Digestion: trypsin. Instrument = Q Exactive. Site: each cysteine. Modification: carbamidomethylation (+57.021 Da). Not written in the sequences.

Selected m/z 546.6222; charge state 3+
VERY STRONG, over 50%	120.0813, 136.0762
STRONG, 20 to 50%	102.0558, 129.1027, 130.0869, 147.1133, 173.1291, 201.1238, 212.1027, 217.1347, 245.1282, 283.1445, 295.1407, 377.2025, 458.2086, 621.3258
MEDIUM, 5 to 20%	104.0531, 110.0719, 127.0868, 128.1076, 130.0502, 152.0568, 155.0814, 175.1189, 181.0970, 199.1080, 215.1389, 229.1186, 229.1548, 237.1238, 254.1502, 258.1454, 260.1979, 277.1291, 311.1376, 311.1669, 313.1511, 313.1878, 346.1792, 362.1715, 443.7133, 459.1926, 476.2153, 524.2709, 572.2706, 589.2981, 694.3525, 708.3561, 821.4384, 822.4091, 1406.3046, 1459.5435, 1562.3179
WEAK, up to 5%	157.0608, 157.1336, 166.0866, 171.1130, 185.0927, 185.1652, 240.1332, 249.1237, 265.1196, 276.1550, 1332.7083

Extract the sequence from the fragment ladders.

The precursor ion (m/z 546.6222, charge 3+) has a neutral mass of 1636.845 Da.

y series, reading in from the C-terminus, initial value water plus a proton (19.018):
y1 147.1133: +128.0955 = K
y2 276.1550: +129.0417 = E
y3 377.2025: +101.0475 = T
y4 524.2709: +147.0684 = F
y5 621.3258: +97.0549 = P
y6 708.3561: +87.0303 = S
y7 821.4384: +113.0823 = L/I
What remains between the final y ion and the whole peptide (MH+)? 816.41 = a gap, left open

Here is the b series, read from the N-terminus and starting from a proton (1.007):
b2 212.1027: +211.0954 = maybe N + P; order not shown
b3 313.1511: +101.0484 = T
b4 476.2153: +163.0642 = Y
b5 589.2981: +113.0828 = L/I

The complement of y 821.4384 lies 228.12 from b 589.2981: maybe D + L/I, or E + V; order not shown

Together the steps give <211.0954>TYL<228.12>LSPFTEK, with each open stretch written as its mass. Read L as L or I.

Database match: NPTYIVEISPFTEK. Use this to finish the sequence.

211.0954: NP, 211.096 by calculation
228.12: VE, 228.111 by calculation
Total: 1636.835 Da calculated, 1636.845 Da from the precursor.

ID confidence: 0.99
Peak labels: immonium E at 102.0558 | immonium F at 120.0813 | y1-18 at 129.1027 | y1-17 at 130.0869 | immonium Y at 136.0762 | y1 at 147.1133 | int. PT-28 at 171.1130 | int. IS-28 at 173.1291 | int. PT-18 at 181.0970 | int. SP at 185.0927 | int. PT at 199.1080 | int. IS at 201.1238 | b2 at 212.1027 | int. PF-28 at 217.1347 | int. VE at 229.1186 | int. TY-28 at 237.1238 | int. PF at 245.1282 | int. FT at 249.1237 | y2-18 at 258.1454 | int. TY at 265.1196 | y2 at 276.1550 | b3-18 at 295.1407 | y5^2 at 311.1669 | b3 at 313.1511 | int. PTY at 362.1715 | y3 at 377.2025 | b4-18 at 458.2086 | b4-17 at 459.1926 | b4 at 476.2153 | y4 at 524.2709 | b5-17 at 572.2706 | b5 at 589.2981 | y5 at 621.3258 | y6 at 708.3561 | y7 at 821.4384